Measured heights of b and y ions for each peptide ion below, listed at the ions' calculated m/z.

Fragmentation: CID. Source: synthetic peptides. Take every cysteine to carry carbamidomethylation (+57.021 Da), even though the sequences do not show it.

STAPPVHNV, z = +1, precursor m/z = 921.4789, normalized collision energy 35
BEGIN PEAKS
369.188 ... 80 (y3)
553.298 ... 10 (b6)
565.309 ... 40 (y5)
662.362 ... 999 (y6)
690.357 ... 170 (b7)
733.399 ... 100 (y7)
804.400 ... 120 (b8)
END PEAKS

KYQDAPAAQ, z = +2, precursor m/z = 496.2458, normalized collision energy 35
BEGIN PEAKS
147.076 ... 178 (y1)
218.114 ... 107 (y2)
289.151 ... 71 (y3)
292.166 ... 214 (b2)
386.203 ... 999 (y4)
387.693 ... 36 (b7++)
420.224 ... 571 (b3)
423.211 ... 500 (b8++)
457.241 ... 107 (y5)
572.267 ... 36 (y6)
606.288 ... 820 (b5)
700.326 ... 214 (y7)
774.378 ... 321 (b7)
845.415 ... 642 (b8)
863.389 ... 107 (y8)
END PEAKS

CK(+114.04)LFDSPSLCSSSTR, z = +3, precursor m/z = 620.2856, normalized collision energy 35
BEGIN PEAKS
202.092 ... 10 (b2++)
276.167 ... 50 (y2)
332.168 ... 20 (b4++)
349.150 ... 150 (y6++)
363.199 ... 150 (y3)
389.681 ... 60 (b5++)
403.176 ... 70 (b2)
405.692 ... 170 (y7++)
433.197 ... 110 (b6++)
449.208 ... 20 (y8++)
450.231 ... 310 (y4)
481.724 ... 100 (b7++)
497.735 ... 649 (y9++)
516.260 ... 220 (b3)
525.240 ... 210 (b8++)
537.263 ... 709 (y5)
541.251 ... 320 (y10++)
581.782 ... 999 (b9++)
598.764 ... 290 (y11++)
661.797 ... 400 (b10++)
663.328 ... 130 (b4)
672.298 ... 140 (y12++)
697.293 ... 929 (y6)
705.313 ... 240 (b11++)
728.840 ... 130 (y13++)
748.829 ... 90 (b12++)
778.355 ... 300 (b5)
792.345 ... 110 (b13++)
810.377 ... 190 (y7)
842.869 ... 80 (b14++)
849.909 ... 120 (y14++)
865.387 ... 350 (b6)
897.409 ... 110 (y8)
962.440 ... 20 (b7)
994.462 ... 80 (y9)
1049.472 ... 70 (b8)
1081.494 ... 20 (y10)
1162.556 ... 50 (b9)
END PEAKS

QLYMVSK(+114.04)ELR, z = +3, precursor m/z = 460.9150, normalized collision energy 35
BEGIN PEAKS
175.119 ... 110 (y1)
242.150 ... 30 (b2)
288.203 ... 310 (y2)
330.195 ... 320 (y4++)
373.711 ... 879 (y5++)
405.213 ... 20 (b3)
417.246 ... 999 (y3)
423.246 ... 559 (y6++)
482.750 ... 20 (b7++)
488.766 ... 290 (y7++)
536.254 ... 30 (b4)
570.297 ... 519 (y8++)
603.813 ... 10 (b9++)
626.840 ... 60 (y9++)
635.322 ... 60 (b5)
659.383 ... 110 (y4)
722.354 ... 20 (b6)
746.416 ... 250 (y5)
845.484 ... 20 (y6)
END PEAKS

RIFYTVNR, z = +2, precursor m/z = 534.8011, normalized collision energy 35
BEGIN PEAKS
175.119 ... 460 (y1)
270.192 ... 70 (b2)
289.162 ... 60 (y2)
326.674 ... 10 (y5++)
341.190 ... 30 (b5++)
388.230 ... 90 (y3)
390.724 ... 30 (b6++)
400.208 ... 50 (y6++)
417.261 ... 170 (b3)
447.745 ... 20 (b7++)
456.751 ... 30 (y7++)
489.278 ... 160 (y4)
580.324 ... 280 (b4)
652.341 ... 290 (y5)
681.372 ... 390 (b5)
780.440 ... 659 (b6)
799.410 ... 819 (y6)
894.483 ... 869 (b7)
912.494 ... 999 (y7)
END PEAKS

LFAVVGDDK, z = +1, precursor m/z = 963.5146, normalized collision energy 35
BEGIN PEAKS
332.197 ... 220 (b3)
377.167 ... 90 (y3)
431.265 ... 340 (b4)
434.188 ... 519 (y4)
530.334 ... 240 (b5)
533.257 ... 999 (y5)
587.355 ... 70 (b6)
632.325 ... 559 (y6)
702.382 ... 330 (b7)
703.362 ... 819 (y7)
817.409 ... 350 (b8)
850.430 ... 160 (y8)
END PEAKS

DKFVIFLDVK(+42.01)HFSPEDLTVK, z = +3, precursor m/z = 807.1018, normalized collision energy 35
BEGIN PEAKS
244.129 ... 30 (b2)
245.637 ... 30 (b4++)
246.181 ... 10 (y2)
288.174 ... 10 (y5++)
302.179 ... 10 (b5++)
347.229 ... 10 (y3)
391.198 ... 70 (b3)
401.221 ... 30 (y7++)
432.255 ... 20 (b7++)
444.737 ... 50 (y8++)
460.313 ... 100 (y4)
490.266 ... 150 (b4)
518.271 ... 20 (y9++)
539.303 ... 20 (b9++)
575.340 ... 50 (y5)
586.801 ... 70 (y10++)
603.350 ... 120 (b5)
624.355 ... 40 (b10++)
671.854 ... 130 (y11++)
692.885 ... 190 (b11++)
704.383 ... 70 (y6)
721.388 ... 220 (y12++)
750.419 ... 270 (b6)
766.419 ... 150 (b12++)
778.901 ... 549 (y13++)
801.435 ... 20 (y7)
835.443 ... 150 (y14++)
858.461 ... 100 (b14++)
863.503 ... 60 (b7)
888.467 ... 180 (y8)
908.978 ... 500 (y15++)
922.983 ... 20 (b15++)
965.520 ... 789 (y16++)
978.529 ... 90 (b8)
980.496 ... 90 (b16++)
1015.054 ... 340 (y17++)
1035.536 ... 160 (y9)
1037.038 ... 100 (b17++)
1077.598 ... 20 (b9)
1087.562 ... 100 (b18++)
1088.588 ... 999 (y18++)
1137.096 ... 50 (b19++)
1152.635 ... 10 (y19++)
1172.595 ... 80 (y10)
1247.703 ... 60 (b10)
1342.700 ... 20 (y11)
1384.762 ... 10 (b11)
1556.796 ... 10 (y13)
1618.863 ... 20 (b13)
END PEAKS

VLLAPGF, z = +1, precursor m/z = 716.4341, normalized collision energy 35
BEGIN PEAKS
213.160 ... 20 (b2)
320.160 ... 999 (y3)
326.244 ... 70 (b3)
391.198 ... 180 (y4)
397.281 ... 260 (b4)
494.334 ... 40 (b5)
504.282 ... 40 (y5)
551.355 ... 50 (b6)
617.366 ... 10 (y6)
END PEAKS